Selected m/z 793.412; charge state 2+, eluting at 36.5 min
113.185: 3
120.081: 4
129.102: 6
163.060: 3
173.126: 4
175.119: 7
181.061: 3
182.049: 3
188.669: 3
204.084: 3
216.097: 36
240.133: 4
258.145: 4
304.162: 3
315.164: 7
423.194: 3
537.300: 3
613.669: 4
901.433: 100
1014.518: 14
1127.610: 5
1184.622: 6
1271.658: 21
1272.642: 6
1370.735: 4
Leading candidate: SQVSGLLPAAGTAEER
Match confidence: 99%
Other candidates: none in contention
Modifications: none
Elemental formula: C66H112N20O25
Monoisotopic mass: 1584.8107 Da
Share of listed intensity explained: 82%
Backbone bonds with an ion: 8 of 15
Protein's organism: Toxoplasma gondii
Matched peaks: 175.119 -> y1, 216.097 -> b2, 240.133 -> int(PAA), 258.145 -> int(SGL), 304.162 -> y2, 315.164 -> b3, 901.433 -> y9, 1014.518 -> y10, 1127.610 -> y11, 1184.622 -> y12, 1271.658 -> y13, 1370.735 -> y14

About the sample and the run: The biological source of the sample is Toxoplasma gondii GT1. Proteins were proteolysed with trypsin. Spectra from Q Exactive Plus.